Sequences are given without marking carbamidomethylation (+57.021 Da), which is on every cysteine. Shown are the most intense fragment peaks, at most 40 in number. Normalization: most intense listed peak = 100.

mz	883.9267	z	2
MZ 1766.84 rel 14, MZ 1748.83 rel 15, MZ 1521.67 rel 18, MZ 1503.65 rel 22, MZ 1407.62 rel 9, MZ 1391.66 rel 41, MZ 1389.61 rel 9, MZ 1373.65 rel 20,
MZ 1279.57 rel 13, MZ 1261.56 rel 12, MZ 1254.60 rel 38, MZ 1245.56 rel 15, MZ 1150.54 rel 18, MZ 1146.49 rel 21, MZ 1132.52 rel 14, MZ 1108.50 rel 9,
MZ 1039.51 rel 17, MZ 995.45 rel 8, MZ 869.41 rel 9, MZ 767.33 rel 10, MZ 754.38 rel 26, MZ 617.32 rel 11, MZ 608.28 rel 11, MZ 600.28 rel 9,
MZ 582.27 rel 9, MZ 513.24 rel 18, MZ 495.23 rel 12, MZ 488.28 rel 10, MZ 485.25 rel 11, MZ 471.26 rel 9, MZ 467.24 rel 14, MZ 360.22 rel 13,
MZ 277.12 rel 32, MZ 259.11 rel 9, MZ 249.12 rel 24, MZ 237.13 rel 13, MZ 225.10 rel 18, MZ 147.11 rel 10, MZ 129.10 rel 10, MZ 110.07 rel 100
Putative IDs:
#1 EFVHSQGLDHEQNVK (near certain, 99%)
PTMs: none; Elemental formula: C76H115N23O26; Cleavages seen: 12 of 14; Observed mass: 1765.839 Da; Residues the ladder does not order: E1-F2, G7-L8
Peak identities:
y1 147.11
y3 360.22
y4 488.28
y5 617.32
y6 754.38
y7 869.41
y9 1039.51
y11 1254.60
y12 1391.66
b2 277.12
b4 513.24
b5 600.28
b11 1279.57
b12 1407.62
b13 1521.67
y1-H2O 129.10
y4-NH3 471.26
y12-H2O 1373.65
b2-H2O 259.11
b4-H2O 495.23
b5-H2O 582.27
b9-H2O 995.45
b10-H2O 1132.52
b11-H2O 1261.56
b12-H2O 1389.61
b13-H2O 1503.65
a2 249.12
a4 485.25
prec 1766.84
HS internal 225.10
VH internal 237.13
immonium H 110.07

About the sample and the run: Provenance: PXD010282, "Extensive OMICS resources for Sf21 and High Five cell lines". Species in the dataset: Spodoptera frugiperda and Trichoplusia ni. The sample: strain: Sf21; material: cells; extract: tryptic peptides, high pH reversed-phase prefractionated; method: MaxQuant Andromeda peak list, HCD FTMS. Enzyme used for proteolysis: trypsin. These are deconvoluted peaks, so an ion of higher charge, the precursor included, can appear at its 1+ m/z.